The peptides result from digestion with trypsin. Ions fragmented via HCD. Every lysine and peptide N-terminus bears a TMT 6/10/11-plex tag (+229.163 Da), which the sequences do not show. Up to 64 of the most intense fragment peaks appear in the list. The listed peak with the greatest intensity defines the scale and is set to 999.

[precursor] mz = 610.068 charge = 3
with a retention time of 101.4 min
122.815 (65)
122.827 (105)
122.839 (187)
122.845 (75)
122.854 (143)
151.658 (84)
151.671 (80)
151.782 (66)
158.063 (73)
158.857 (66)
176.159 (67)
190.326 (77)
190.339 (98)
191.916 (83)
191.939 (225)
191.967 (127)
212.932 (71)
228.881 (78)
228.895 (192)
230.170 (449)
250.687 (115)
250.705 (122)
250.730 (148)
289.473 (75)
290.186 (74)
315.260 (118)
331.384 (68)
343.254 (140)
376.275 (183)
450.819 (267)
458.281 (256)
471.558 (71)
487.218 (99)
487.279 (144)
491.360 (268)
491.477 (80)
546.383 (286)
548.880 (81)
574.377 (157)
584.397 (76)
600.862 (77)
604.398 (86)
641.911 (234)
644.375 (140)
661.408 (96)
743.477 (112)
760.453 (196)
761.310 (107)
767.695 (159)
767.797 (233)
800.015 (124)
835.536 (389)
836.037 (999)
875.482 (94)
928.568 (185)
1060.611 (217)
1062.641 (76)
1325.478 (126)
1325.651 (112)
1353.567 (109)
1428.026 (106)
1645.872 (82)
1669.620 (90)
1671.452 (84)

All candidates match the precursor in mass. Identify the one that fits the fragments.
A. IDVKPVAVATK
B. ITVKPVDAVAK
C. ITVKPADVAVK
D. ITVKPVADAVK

Option D, ITVKPVADAVK. Number of matched b and y ions: 4 for A, 8 for B, 7 for C and 10 for D.

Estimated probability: 99%
Peaks accounted for: cleaved tag = 230.17; a1+ = 315.26; b1+ = 343.25; y1+ = 376.28; b4++ = 450.82; y3+ = 546.38; b6++ = 548.88; b7++ = 584.40; parent-NH3+++ = 604.40; b8++ = 641.91; y4+ = 661.41; y10++ = 743.48; y7+ = 928.57